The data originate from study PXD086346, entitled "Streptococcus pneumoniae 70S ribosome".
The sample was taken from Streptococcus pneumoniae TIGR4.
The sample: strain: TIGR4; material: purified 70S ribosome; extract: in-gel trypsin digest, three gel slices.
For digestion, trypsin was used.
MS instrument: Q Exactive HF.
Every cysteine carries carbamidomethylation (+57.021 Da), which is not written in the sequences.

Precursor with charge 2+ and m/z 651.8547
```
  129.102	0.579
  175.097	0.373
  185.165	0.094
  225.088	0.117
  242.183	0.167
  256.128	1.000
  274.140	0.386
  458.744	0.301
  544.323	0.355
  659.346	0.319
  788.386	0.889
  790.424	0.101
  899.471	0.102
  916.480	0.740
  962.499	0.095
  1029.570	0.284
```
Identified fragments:
* 544.32 = y5
* 659.35 = y6 +D
* 788.39 = y7 +E
* 916.48 = y8 +K
* 458.74 = y8(2+)
* 1029.57 = y9 +I
* 274.14 = b3 +SSV
* 899.47 = y8-NH3
* 256.13 = b3-H2O
Suggested sequence: SSVIKEDNAAIR - 0.90
Modified residues: none
Precursor mass error: +0.7 ppm
Intensity explained: 74%
Backbone bonds with an ion: 5 of 11
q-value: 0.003
Protein match: Large ribosomal subunit protein uL30 (rpmD, Q97SU4)
Residues: 33-44
Taxon: Streptococcus pneumoniae
Observed mass: 1301.695 Da